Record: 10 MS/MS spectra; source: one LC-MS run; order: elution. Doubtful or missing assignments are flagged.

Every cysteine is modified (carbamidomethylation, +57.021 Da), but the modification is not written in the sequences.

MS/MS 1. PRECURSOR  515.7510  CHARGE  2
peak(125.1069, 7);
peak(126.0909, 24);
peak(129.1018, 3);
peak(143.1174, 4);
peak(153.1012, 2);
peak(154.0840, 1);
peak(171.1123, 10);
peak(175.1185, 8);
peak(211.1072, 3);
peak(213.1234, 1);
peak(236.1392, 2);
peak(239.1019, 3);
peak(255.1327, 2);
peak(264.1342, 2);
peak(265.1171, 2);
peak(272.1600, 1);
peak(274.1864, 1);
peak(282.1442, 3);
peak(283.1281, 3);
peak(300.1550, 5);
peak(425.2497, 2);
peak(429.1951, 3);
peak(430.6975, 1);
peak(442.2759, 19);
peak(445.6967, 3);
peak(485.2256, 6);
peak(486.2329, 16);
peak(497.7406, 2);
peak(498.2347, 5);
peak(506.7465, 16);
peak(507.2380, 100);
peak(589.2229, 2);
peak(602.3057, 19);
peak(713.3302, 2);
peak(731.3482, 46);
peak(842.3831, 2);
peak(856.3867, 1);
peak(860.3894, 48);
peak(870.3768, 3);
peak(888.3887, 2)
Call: [Acetyl]-KEECPAVR
Chance of being right: 0.99
Backbone bonds with an ion: 6 of 7
Protein's organism: Homo sapiens
Neutral mass: 1029.487 Da
Order not shown by the fragments: P5-A6
Annotated peaks:
m/z 507.2380: parent-NH3 2+
m/z 860.3894: y7
m/z 731.3482: y6
m/z 602.3057: y5
m/z 442.2759: y4
m/z 506.7465: parent-H2O 2+
m/z 171.1123: b1
m/z 175.1185: y1
m/z 300.1550: b2
m/z 143.1174: a1
m/z 282.1442: b2-H2O
m/z 283.1281: b2-NH3
m/z 429.1951: b3
m/z 842.3831: y7-H2O
m/z 589.2229: b4
m/z 425.2497: y4-NH3
m/z 856.3867: b7
m/z 274.1864: y2
m/z 430.6975: y7 2+
m/z 272.1600: a2

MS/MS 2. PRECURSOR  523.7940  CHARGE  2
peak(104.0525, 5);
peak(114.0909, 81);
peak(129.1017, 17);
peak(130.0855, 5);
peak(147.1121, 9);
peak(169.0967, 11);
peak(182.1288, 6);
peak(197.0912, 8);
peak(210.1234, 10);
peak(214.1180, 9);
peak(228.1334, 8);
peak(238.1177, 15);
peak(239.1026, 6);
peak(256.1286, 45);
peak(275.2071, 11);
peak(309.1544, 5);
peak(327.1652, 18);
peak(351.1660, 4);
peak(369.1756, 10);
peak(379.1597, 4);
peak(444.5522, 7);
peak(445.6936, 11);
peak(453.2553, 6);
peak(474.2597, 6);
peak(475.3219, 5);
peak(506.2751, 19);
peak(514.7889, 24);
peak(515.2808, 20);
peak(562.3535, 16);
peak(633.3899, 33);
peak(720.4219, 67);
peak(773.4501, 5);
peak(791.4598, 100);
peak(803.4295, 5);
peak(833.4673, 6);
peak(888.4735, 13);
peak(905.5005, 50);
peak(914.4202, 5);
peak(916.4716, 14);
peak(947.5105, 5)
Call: [Acetyl]-VNASASSLKK
Chance of being right: 0.99
Backbone bonds with an ion: 8 of 9
Protein's organism: Homo sapiens
Neutral mass: 1045.573 Da
Order not shown by the fragments: S7-L8
Annotated peaks:
m/z 791.4598: y8
m/z 114.0909: a1
m/z 720.4219: y7
m/z 905.5005: y9
m/z 256.1286: b2
m/z 633.3899: y6
m/z 514.7889: parent-H2O 2+
m/z 515.2808: parent-NH3 2+
m/z 327.1652: b3
m/z 129.1017: y1-H2O
m/z 562.3535: y5
m/z 238.1177: b2-H2O
m/z 888.4735: y9-NH3
m/z 275.2071: y2
m/z 147.1121: y1
m/z 228.1334: a2
m/z 239.1026: b2-NH3
m/z 453.2553: y9 2+
m/z 475.3219: y4
m/z 309.1544: b3-H2O
m/z 773.4501: y8-H2O
m/z 130.0855: y1-NH3

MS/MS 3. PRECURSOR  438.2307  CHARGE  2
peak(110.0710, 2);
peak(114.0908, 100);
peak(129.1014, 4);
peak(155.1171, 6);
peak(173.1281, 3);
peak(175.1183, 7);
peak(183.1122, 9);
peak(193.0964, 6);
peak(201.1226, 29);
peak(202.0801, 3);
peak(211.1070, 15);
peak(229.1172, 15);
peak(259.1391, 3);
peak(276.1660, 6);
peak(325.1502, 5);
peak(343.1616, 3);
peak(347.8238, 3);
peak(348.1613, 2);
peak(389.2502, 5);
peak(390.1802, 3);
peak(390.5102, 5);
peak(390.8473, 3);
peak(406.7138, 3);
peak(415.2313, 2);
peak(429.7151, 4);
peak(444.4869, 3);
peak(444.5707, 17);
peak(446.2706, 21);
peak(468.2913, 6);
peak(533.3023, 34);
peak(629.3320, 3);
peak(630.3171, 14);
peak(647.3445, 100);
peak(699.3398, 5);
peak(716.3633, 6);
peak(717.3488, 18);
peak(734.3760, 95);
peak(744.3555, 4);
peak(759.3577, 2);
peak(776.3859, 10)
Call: [Acetyl]-VSNSGITR
Chance of being right: 0.99
Backbone bonds with an ion: 7 of 7
Protein's organism: Homo sapiens
Neutral mass: 874.447 Da
Order not shown by the fragments: none
Annotated peaks:
m/z 114.0908: a1
m/z 647.3445: y6
m/z 734.3760: y7
m/z 533.3023: y5
m/z 201.1226: a2
m/z 446.2706: y4
m/z 717.3488: y7-NH3
m/z 229.1172: b2
m/z 211.1070: b2-H2O
m/z 630.3171: y6-NH3
m/z 175.1183: y1
m/z 716.3633: y7-H2O
m/z 276.1660: y2
m/z 389.2502: y3
m/z 325.1502: b3-H2O
m/z 429.7151: parent-NH3 2+
m/z 629.3320: y6-H2O
m/z 259.1391: y2-NH3
m/z 202.0801: internal-SN
m/z 343.1616: b3

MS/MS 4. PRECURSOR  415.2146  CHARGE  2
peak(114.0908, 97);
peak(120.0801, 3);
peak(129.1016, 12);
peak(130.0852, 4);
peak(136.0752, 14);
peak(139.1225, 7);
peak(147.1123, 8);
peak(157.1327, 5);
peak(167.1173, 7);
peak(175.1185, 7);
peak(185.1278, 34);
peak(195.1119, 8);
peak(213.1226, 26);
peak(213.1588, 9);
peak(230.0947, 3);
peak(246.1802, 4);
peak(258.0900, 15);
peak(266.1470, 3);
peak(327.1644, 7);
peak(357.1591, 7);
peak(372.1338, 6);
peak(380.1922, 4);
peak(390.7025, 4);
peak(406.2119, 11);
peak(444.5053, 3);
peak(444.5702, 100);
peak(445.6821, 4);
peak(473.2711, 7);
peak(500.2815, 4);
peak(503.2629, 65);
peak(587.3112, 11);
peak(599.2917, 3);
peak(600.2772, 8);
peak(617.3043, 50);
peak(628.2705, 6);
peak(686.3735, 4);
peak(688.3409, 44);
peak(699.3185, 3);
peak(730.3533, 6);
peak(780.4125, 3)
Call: [Acetyl]-VANPCVK
Chance of being right: 0.99
Backbone bonds with an ion: 6 of 6
Protein's organism: Homo sapiens
Neutral mass: 828.415 Da
Order not shown by the fragments: none
Annotated peaks:
m/z 114.0908: a1
m/z 503.2629: y4
m/z 617.3043: y5
m/z 688.3409: y6
m/z 185.1278: a2
m/z 213.1226: b2
m/z 258.0900: internal-PC
m/z 129.1016: y1-H2O
m/z 406.2119: y3
m/z 147.1123: y1
m/z 195.1119: b2-H2O
m/z 600.2772: y5-NH3
m/z 327.1644: b3
m/z 357.1591: internal-PCV
m/z 372.1338: internal-NPC
m/z 246.1802: y2
m/z 130.0852: y1-NH3
m/z 230.0947: internal-PC-CO

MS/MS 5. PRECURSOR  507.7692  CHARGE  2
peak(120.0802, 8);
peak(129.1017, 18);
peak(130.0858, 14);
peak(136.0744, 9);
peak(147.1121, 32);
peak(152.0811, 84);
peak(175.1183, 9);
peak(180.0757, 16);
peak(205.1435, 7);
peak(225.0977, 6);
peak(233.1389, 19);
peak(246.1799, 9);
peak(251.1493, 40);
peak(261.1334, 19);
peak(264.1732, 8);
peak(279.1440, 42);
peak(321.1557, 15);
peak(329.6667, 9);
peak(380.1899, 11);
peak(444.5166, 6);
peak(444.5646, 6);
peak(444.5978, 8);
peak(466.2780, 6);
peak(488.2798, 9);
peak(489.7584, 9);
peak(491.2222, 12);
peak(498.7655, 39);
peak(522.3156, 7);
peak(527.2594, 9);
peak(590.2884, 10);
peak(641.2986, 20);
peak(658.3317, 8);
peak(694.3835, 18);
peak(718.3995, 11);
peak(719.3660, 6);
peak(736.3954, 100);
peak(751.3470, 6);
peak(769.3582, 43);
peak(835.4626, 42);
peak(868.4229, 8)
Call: [Acetyl]-HVTFNQVK
Chance of being right: 0.99
Backbone bonds with an ion: 7 of 7
Protein's organism: Homo sapiens
Neutral mass: 1013.524 Da
Order not shown by the fragments: none
Annotated peaks:
m/z 736.3954: y6
m/z 152.0811: a1
m/z 769.3582: b6
m/z 279.1440: b2
m/z 835.4626: y7
m/z 251.1493: a2
m/z 498.7655: parent-H2O 2+
m/z 147.1121: y1
m/z 641.2986: b5
m/z 261.1334: b2-H2O
m/z 129.1017: y1-H2O
m/z 180.0757: b1
m/z 321.1557: b5 2+
m/z 130.0858: y1-NH3
m/z 491.2222: internal-TFNQ
m/z 380.1899: b3
m/z 246.1799: y2
m/z 527.2594: b4
m/z 488.2798: y4
m/z 120.0802: imm(F)
m/z 868.4229: b7
m/z 751.3470: b6-H2O
m/z 719.3660: y6-NH3

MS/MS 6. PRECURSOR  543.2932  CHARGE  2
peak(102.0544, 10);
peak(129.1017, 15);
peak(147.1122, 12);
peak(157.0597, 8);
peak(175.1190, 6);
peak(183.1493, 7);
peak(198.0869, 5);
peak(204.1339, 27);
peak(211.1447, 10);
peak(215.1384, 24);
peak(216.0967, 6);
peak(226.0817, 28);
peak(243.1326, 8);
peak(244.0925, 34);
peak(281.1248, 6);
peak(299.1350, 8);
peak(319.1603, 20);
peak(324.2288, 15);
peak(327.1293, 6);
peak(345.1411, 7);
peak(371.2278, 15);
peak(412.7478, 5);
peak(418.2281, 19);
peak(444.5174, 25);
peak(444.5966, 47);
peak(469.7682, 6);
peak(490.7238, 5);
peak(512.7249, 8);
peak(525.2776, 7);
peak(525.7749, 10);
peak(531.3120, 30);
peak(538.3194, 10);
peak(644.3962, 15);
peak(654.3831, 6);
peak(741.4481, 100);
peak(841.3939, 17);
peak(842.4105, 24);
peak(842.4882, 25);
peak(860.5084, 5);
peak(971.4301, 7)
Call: [Acetyl]-SNTPILVDGK
Chance of being right: 0.99
Backbone bonds with an ion: 8 of 9
Protein's organism: Homo sapiens
Neutral mass: 1084.572 Da
Order not shown by the fragments: S1-N2
Annotated peaks:
m/z 741.4481: y7
m/z 244.0925: b2
m/z 531.3120: y5
m/z 226.0817: b2-H2O
m/z 204.1339: y2
m/z 842.4882: y8
m/z 319.1603: y3
m/z 418.2281: y4
m/z 644.3962: y6
m/z 371.2278: y7 2+
m/z 129.1017: y1-H2O
m/z 324.2288: internal-PIL
m/z 147.1122: y1
m/z 102.0544: a1
m/z 211.1447: internal-PI
m/z 538.3194: internal-PILVD
m/z 345.1411: b3
m/z 183.1493: internal-PI-CO
m/z 327.1293: b3-H2O
m/z 469.7682: y9-H2O 2+
m/z 216.0967: a2
m/z 412.7478: y8-H2O 2+

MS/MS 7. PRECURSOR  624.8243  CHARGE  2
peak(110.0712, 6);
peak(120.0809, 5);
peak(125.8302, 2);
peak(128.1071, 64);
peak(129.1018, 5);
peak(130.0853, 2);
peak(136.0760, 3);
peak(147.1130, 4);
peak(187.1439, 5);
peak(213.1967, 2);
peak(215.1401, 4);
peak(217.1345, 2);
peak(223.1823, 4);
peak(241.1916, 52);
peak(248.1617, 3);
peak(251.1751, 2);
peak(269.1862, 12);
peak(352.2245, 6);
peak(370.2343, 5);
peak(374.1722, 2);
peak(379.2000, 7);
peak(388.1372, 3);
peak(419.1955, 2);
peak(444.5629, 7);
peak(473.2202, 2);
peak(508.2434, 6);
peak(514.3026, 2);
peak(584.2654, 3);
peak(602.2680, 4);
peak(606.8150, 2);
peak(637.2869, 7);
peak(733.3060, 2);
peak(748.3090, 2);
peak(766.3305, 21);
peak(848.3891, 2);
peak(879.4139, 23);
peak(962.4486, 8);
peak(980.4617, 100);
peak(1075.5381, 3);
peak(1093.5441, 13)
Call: [Acetyl]-LITLEEEMTK
Chance of being right: 0.99
Backbone bonds with an ion: 9 of 9
Protein's organism: Homo sapiens
Neutral mass: 1247.634 Da
Order not shown by the fragments: none
Annotated peaks:
m/z 980.4617: y8
m/z 128.1071: a1
m/z 241.1916: a2
m/z 879.4139: y7
m/z 766.3305: y6
m/z 1093.5441: y9
m/z 269.1862: b2
m/z 962.4486: y8-H2O
m/z 379.2000: y3
m/z 637.2869: y5
m/z 508.2434: y4
m/z 352.2245: b3-H2O
m/z 370.2343: b3
m/z 187.1439: internal-IT-CO
m/z 129.1018: y1-H2O
m/z 215.1401: internal-IT
m/z 147.1130: y1
m/z 248.1617: y2
m/z 388.1372: internal-EEE
m/z 1075.5381: y9-H2O
m/z 251.1751: b2-H2O
m/z 130.0853: y1-NH3

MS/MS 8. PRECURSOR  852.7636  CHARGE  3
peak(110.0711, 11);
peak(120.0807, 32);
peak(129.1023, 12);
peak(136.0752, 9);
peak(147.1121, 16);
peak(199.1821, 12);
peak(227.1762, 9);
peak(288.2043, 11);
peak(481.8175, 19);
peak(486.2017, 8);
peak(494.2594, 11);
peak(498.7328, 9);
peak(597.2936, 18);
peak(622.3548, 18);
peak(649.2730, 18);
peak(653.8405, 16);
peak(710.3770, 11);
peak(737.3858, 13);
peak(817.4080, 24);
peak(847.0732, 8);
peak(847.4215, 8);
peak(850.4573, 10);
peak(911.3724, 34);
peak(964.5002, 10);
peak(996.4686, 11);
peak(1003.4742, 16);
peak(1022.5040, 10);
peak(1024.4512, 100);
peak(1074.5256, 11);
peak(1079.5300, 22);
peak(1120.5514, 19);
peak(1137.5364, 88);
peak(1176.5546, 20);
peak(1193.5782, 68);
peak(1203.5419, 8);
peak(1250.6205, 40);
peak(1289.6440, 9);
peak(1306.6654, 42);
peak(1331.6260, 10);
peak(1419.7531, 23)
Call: AYNHYFDLIIINDNLDKAFEK
Chance of being right: 0.99
Backbone bonds with an ion: 14 of 20
Protein's organism: Homo sapiens
Neutral mass: 2555.269 Da
Order not shown by the fragments: A1-H4, F6-D7, A18-E20
Annotated peaks:
m/z 1024.4512: b8
m/z 1137.5364: b9
m/z 1193.5782: y10
m/z 1306.6654: y11
m/z 1250.6205: b10
m/z 911.3724: b7
m/z 120.0807: imm(F)
m/z 1419.7531: y12
m/z 1079.5300: y9
m/z 1176.5546: y10-NH3
m/z 597.2936: y10 2+
m/z 622.3548: y5
m/z 649.2730: b5
m/z 653.8405: y11 2+
m/z 147.1121: y1
m/z 737.3858: y6
m/z 199.1821: internal-LI-CO
m/z 129.1023: y1-H2O
m/z 110.0711: imm(H)
m/z 710.3770: y12 2+
m/z 494.2594: y4
m/z 964.5002: y8
m/z 850.4573: y7
m/z 136.0752: imm(Y)
m/z 227.1762: internal-LI
m/z 1289.6440: y11-NH3
m/z 486.2017: b4

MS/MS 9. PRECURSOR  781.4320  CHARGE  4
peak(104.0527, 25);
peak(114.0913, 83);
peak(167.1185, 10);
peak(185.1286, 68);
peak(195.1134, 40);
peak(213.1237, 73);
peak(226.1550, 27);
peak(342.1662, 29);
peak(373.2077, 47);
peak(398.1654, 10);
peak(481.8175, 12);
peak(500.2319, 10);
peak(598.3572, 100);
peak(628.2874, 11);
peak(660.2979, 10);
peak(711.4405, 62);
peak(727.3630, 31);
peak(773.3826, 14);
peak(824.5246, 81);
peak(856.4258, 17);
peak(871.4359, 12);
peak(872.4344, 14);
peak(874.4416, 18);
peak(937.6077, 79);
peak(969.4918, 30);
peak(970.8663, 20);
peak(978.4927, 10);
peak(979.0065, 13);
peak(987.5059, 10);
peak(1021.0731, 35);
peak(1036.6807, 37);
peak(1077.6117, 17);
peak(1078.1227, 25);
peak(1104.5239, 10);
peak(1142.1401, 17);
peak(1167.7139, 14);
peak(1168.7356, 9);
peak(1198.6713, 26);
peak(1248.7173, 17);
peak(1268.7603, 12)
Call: [Acetyl]-VAEGTQVLELPFKGDDITMVLILPKPEK
Chance of being right: 0.99
Backbone bonds with an ion: 17 of 27
Protein's organism: Homo sapiens
Neutral mass: 3121.699 Da
Order not shown by the fragments: V1-A2, G4-T5, P11-D16, P24-K25, P26-K28
Annotated peaks:
m/z 598.3572: y5
m/z 114.0913: a1
m/z 824.5246: y7
m/z 937.6077: y8
m/z 213.1237: b2
m/z 185.1286: a2
m/z 711.4405: y6
m/z 373.2077: y3
m/z 195.1134: b2-H2O
m/z 1036.6807: y9
m/z 1021.0731: y18 2+
m/z 727.3630: b7
m/z 969.4918: b9
m/z 342.1662: b3
m/z 226.1550: internal-PK
m/z 1198.6713: y21 2+
m/z 1078.1227: y19 2+ M+1
m/z 104.0527: imm(M)
m/z 970.8663: y26 3+
m/z 1077.6117: y19 2+
m/z 1142.1401: y20 2+
m/z 1167.7139: y10
m/z 871.4359: b16 2+
m/z 1268.7603: y11
m/z 628.2874: b6
m/z 500.2319: b5
m/z 660.2979: internal-PFKGDD
m/z 978.4927: b18 2+

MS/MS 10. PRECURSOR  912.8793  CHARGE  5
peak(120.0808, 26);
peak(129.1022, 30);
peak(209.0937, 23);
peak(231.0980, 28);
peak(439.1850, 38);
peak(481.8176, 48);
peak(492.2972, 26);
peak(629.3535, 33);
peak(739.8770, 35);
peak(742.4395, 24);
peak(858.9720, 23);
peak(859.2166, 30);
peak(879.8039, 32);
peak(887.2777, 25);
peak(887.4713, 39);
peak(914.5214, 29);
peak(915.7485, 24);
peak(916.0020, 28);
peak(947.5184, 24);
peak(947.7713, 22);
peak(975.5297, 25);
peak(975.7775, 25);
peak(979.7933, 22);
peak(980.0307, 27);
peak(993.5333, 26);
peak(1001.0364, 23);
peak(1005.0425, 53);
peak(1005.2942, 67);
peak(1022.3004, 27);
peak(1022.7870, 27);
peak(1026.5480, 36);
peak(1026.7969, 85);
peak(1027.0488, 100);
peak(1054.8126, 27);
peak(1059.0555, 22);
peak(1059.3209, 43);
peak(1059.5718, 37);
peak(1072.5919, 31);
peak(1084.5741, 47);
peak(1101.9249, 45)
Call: EPTESTQQLNKPEVLEVTLNRPFLFAVYDQSATALHFLGR as its M+1 isotope
Chance of being right: 0.75
Lower-ranked matches: something else (prob. 0.25)
Neutral mass: 4559.360 Da (M+1 peak)
Annotated peaks:
m/z 1101.9249: y29 3+
m/z 439.1850: b4-H2O
m/z 1026.5480: y27 3+
m/z 739.8770: y13 2+
m/z 629.3535: y5
m/z 879.8039: y23 3+
m/z 1072.5919: y10
m/z 914.5214: y8
m/z 993.5333: y26 3+
m/z 120.0808: imm(F)
m/z 492.2972: y4
m/z 742.4395: y6
m/z 209.0937: b2-H2O

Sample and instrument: The material is from Homo sapiens. The digesting enzyme was trypsin. Ion dissociation was performed by HCD.